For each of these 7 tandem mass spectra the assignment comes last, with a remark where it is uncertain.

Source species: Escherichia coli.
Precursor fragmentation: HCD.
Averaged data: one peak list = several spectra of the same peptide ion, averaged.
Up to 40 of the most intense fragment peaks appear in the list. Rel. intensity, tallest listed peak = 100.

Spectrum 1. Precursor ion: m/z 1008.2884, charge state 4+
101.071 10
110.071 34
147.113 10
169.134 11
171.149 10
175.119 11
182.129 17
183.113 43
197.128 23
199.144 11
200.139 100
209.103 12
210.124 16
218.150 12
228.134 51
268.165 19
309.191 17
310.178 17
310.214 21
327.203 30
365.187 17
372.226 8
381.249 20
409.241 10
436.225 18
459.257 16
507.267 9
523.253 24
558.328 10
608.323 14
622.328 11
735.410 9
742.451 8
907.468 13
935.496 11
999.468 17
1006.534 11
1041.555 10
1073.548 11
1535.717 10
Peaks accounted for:
147.11  y1
218.15  y2
365.19  y3
436.23  y4
523.25  y5
622.33  y6
735.41  y7
1073.55  y21^2+
228.13  b2
327.20  b3
372.23  y4-64
459.26  y5-64
558.33  y6-64
742.45  y8-64
1041.56  y21-64^2+
210.12  b2-18
309.19  b3-18
310.18  b3-17
409.24  b4-17
608.32  b12-18^2+
101.07  a1
200.14  a2
169.13  int. PV-28
171.15  int. VV-28
197.13  int. PV
199.14  int. VV
209.10  int. HA
268.17  int. APV
310.21  int. PVI
381.25  int. APVI
110.07  H immonium
Call: QVVVETAANLHAPVIIAGTPGTFTHAGTEN(+0.98)LLALVSAM(+15.99)AK
Probability: 0.80
Other candidates: QVVVETAAN(+0.98)LHAPVIIAGTPGTFTHAGTENLLALVSAM(+15.99)AK - 0.10
The fragments leave the site open.

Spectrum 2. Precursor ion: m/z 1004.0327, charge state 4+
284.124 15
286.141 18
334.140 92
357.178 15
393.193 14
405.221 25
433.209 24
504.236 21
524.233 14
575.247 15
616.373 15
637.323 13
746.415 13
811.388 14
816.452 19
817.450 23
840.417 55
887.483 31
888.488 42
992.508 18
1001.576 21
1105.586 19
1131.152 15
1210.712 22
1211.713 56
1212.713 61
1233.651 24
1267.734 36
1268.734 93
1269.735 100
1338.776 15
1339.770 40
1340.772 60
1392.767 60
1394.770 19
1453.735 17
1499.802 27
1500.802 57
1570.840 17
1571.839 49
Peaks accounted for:
1392.77  y13
1131.15  y21^2+
840.42  b10
637.32  y6-17
816.45  y15-17^2+
524.23  b12-17^2+
811.39  b17-18^2+
Call: QEAALGAGAAHSEALN(+0.98)FIVN(+0.98)TILAQKPELSAQLTAIGHR
Probability: 0.60

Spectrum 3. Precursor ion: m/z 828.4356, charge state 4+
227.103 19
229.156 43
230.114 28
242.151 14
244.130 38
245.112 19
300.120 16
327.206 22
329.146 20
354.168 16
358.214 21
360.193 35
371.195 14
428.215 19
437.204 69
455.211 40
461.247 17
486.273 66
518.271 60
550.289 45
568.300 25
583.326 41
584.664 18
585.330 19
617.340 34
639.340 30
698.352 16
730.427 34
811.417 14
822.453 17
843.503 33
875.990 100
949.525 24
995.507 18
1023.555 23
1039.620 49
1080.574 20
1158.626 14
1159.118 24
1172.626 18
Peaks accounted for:
843.50  y8
1039.62  y10
875.99  y17^2+
949.53  y18^2+
1080.57  y20^2+
1158.63  y22^2+
354.17  b3
455.21  b4
568.30  b5
639.34  b6
995.51  b9
437.20  b4-18
550.29  b5-18
300.12  int. PSD
327.21  int. IVN
329.15  int. AEQ
371.20  int. VGVD
428.22  int. AEQV
1159.12  y22^2+ M+1
Call: Q(-17.03)LETLAEQVGVDFFPSDVGQKPVDIVNAALK
Probability: 0.90
Molecular formula: C150H236N36O48 | Bonds covered: 10 of 30

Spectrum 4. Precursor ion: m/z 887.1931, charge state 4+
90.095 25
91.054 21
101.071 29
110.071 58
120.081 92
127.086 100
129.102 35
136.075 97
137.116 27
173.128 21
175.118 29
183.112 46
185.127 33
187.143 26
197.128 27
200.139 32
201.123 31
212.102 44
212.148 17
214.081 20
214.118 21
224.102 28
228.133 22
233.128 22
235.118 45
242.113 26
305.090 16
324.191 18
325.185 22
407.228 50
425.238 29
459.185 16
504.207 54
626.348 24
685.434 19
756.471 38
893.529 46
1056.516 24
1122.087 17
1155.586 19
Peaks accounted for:
175.12  y1
685.43  y6
756.47  y7
893.53  y8
324.19  b3
425.24  b4
407.23  b4-18
197.13  a2
101.07  Q immonium
110.07  H immonium
136.08  Y immonium
Call: Q(-17.03)IVTLTYPHIGN(+0.98)VGTNDADEESSQVHAQGLVIR
Probability: 0.30
Other candidates: Q(-17.03)IVTLTYPHIGNVGTN(+0.98)DADEESSQVHAQGLVIR - 0.25
The fragments leave the site open.

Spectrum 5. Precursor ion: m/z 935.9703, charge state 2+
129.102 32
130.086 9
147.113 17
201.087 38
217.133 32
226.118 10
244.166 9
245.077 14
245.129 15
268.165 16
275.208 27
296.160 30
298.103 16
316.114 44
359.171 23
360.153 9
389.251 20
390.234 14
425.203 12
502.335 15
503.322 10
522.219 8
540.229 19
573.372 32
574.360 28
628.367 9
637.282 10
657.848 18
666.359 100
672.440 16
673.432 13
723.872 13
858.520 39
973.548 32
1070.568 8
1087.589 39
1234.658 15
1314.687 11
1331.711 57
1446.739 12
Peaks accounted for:
147.11  y1
275.21  y2
389.25  y3
502.34  y4
573.37  y5
672.44  y6
858.52  y7
973.55  y8
1087.59  y9
1234.66  y10
1331.71  y11
666.36  y11^2+
1446.74  y12
723.87  y12^2+
296.16  b3
425.20  b4
540.23  b5
637.28  b6
129.10  y1-18
130.09  y1-17
1070.57  y9-17
1314.69  y11-17
657.85  y11-17^2+
522.22  b5-18
268.17  a3
201.09  int. AE
217.13  int. PF-28
245.08  int. ED
245.13  int. PF
298.10  int. AED-18
316.11  int. AED
359.17  int. PFN
360.15  int. DPF
Call: Q(-17.03)LAEDPFNN(+0.98)WVALNKK
Probability: 0.95
Molecular formula: C86H127N21O26 | Bonds covered: 13 of 15

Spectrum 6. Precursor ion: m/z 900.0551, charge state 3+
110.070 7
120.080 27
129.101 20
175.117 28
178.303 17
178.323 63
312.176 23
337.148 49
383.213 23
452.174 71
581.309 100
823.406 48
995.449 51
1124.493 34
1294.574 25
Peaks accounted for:
175.12  y1
312.18  y2
383.21  y3
581.31  y5
823.41  y7
995.45  y9
1124.49  y10
1294.57  y12-64
337.15  b3-17
452.17  b4-17
110.07  H immonium
120.08  F immonium
Call: QPQDIDTM(+15.99)FTFSM(+15.99)EGN(+0.98)NQPTAHR
Probability: 0.85
Other candidates: QPQDIDTM(+15.99)FTFSM(+15.99)EGNN(+0.98)QPTAHR - 0.05
The fragments leave the site open.
Molecular formula: C112H168N32O42S2 | Bonds covered: 7 of 22

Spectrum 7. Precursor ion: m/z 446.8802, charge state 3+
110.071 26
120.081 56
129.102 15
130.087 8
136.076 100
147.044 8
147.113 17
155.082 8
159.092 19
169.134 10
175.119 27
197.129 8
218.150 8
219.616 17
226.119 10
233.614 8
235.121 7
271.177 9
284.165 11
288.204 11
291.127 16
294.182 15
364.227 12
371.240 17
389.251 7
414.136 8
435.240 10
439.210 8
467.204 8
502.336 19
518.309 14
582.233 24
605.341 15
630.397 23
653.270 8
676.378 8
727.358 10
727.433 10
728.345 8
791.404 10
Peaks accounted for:
175.12  y1
288.20  y2
435.24  y3
271.18  y2-17
371.24  y3-64
518.31  y4-64
605.34  y5-64
676.38  y6-64
791.40  y7-64
467.20  b4-17
233.61  b4-18^2+
582.23  b5-17
291.13  b5-18^2+
653.27  b6-17
110.07  H immonium
120.08  F immonium
Call: QAFHDASFM(+15.99)LR
Probability: 0.90
Molecular formula: C59H87N17O17S | Bonds covered: 3 of 10